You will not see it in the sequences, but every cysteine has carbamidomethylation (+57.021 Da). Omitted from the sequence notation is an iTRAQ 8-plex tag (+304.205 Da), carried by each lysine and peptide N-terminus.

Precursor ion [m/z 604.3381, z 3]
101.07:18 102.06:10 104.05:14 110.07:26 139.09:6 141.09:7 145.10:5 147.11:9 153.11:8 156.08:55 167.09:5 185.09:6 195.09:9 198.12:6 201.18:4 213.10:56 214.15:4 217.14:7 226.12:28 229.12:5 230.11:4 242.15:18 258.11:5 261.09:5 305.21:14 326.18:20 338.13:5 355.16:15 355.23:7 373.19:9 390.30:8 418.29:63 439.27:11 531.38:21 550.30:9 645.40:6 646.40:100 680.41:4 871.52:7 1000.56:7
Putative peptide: LLDPQEMLQLLGH
ID confidence: 99%
Molecular formula: C74[13C]7H135N20[15N]O23S
Calculated mass: 1809.9966 Da
Explained intensity: 87%
Bond coverage: 10 of 12
Interpreted peaks:
- 156.08: y1 +H
- 213.10: y2 +G
- 326.18: y3 +L
- 439.27: y4 +L
- 680.41: y6 +LQ
- 418.29: b1 +L
- 531.38: b2 +L
- 646.40: b3 +D
- 871.52: b5 +PQ
- 1000.56: b6 +E
- 195.09: y2-H2O
- 550.30: y5-NH3
- 390.30: a1
- 198.12: internal PQ-CO
- 214.15: internal LQ-CO
- 226.12: internal PQ
- 229.12: internal LD
- 230.11: internal QE-CO
- 242.15: internal LQ
- 258.11: internal QE
- 261.09: internal EM
- 355.16: internal PQE
- 355.23: internal LQL
- 373.19: internal MLQ
- 101.07: Imm-Q
- 102.06: Imm-E
- 104.05: Imm-M
- 110.07: Imm-H

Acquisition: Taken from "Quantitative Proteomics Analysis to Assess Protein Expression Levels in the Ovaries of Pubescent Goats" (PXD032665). The sample derives from Capra hircus. Cleaved with trypsin. The experiment used Q Exactive HF as its mass spectrometer.